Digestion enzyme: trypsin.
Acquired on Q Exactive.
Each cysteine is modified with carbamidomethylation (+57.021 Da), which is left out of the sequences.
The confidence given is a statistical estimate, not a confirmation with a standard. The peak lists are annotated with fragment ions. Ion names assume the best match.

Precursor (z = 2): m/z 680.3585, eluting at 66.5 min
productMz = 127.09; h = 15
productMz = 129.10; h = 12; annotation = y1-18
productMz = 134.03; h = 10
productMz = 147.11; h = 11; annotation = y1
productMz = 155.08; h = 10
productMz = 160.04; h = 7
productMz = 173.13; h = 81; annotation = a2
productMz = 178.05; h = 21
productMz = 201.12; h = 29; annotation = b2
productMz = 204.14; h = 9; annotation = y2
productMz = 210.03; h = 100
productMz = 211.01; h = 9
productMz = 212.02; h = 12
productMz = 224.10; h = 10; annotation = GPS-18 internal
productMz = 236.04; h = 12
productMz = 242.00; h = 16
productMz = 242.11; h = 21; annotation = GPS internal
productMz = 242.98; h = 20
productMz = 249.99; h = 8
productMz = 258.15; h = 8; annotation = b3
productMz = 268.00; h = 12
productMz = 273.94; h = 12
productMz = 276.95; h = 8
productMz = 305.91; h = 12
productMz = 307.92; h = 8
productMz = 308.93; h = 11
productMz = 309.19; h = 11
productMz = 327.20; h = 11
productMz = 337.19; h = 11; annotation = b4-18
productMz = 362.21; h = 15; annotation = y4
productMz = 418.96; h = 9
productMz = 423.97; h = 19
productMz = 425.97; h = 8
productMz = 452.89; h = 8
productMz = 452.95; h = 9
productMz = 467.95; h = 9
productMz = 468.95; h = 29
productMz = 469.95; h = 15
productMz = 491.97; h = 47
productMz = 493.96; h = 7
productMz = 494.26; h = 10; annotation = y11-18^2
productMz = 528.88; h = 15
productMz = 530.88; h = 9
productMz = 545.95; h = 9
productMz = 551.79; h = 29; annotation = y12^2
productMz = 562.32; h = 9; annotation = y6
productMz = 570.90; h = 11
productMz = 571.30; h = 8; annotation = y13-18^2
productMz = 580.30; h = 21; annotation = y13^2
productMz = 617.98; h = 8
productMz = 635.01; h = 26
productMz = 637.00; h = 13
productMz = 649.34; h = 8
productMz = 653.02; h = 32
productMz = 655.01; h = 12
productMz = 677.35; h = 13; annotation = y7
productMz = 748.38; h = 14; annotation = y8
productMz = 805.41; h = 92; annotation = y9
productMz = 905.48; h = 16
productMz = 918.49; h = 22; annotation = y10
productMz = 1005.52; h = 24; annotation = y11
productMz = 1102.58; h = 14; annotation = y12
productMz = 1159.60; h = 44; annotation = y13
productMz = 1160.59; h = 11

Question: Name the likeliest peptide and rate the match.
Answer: TVGPSLGADSISAGK
Confidence: near certain
Other contenders: -

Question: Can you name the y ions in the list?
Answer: y1, y2, y4, y6, y7, y8, y9, y10, y11, y12 and y13.

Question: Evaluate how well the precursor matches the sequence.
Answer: The calculated m/z is 680.3594, so the error is -1.3 ppm.

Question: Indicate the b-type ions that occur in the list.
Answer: b2 and b3.

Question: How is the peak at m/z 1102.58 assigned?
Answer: The m/z 1102.58 peak is y12, meaning the last 12 residues (PSLGADSISAGK), charge 1+.